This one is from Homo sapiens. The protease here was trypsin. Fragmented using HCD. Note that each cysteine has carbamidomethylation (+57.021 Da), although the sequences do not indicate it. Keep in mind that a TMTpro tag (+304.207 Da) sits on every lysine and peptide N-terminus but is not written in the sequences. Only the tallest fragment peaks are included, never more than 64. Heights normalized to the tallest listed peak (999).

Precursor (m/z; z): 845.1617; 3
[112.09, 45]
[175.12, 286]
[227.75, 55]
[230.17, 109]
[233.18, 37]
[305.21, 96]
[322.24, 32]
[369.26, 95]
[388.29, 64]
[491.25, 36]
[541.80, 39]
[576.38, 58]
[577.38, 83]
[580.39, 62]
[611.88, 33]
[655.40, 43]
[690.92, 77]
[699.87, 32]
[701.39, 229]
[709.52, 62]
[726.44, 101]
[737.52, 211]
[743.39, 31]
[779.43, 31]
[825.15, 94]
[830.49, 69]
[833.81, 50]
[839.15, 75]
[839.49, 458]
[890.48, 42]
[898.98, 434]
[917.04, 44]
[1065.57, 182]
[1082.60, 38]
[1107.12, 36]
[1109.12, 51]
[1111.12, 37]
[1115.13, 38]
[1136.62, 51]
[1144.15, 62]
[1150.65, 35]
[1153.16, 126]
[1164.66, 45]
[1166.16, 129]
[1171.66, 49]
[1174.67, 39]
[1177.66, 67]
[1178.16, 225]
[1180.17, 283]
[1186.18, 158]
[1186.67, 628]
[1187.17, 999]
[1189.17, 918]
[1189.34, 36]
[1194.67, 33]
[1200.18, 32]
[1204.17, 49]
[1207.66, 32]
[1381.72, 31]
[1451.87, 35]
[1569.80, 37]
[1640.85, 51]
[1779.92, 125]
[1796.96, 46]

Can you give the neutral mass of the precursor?
The neutral mass is 2532.463 Da, from (m/z − 1.00728) × 3.

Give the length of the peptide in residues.
The peptide has 18 residues.

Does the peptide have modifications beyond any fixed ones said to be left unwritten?
None to report.

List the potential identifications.
KPLTSSSAAPQRPISTQR (0.99)

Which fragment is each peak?
112.09,immonium R-NH3
175.12,y1
305.21,tag ion
369.26,b1 2+
491.25,y4
541.80,y9 2+
611.88,b6 2+
655.40,b7 2+
690.92,b8 2+
699.87,y13 2+
701.39,y6
709.52,a1
726.44,b9 2+
737.52,b1
743.39,y14 2+
830.49,b11-NH3 2+
839.15,parent-H2O 3+
839.49,parent-NH3 3+
890.48,y17-NH3 2+
898.98,y17 2+
917.04,b12 2+
1065.57,y9-NH3
1082.60,y9
1136.62,y10-NH3
1171.66,b17-NH3 2+
1180.17,b17 2+
1207.66,y11-NH3
1381.72,y13-NH3
1451.87,b9
1569.80,y15-NH3
1779.92,y17-NH3
1796.96,y17

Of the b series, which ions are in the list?
b1, b6, b7, b8, b9, b12 and b17.

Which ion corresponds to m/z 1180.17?
At m/z 1180.17: b17 2+, corresponding to the first 17 residues (KPLTSSSAAPQRPISTQ), charge 2+.

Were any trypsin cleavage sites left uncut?
No.

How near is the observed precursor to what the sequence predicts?
The theoretical m/z is 845.1617, which gives an error of 0.0 ppm.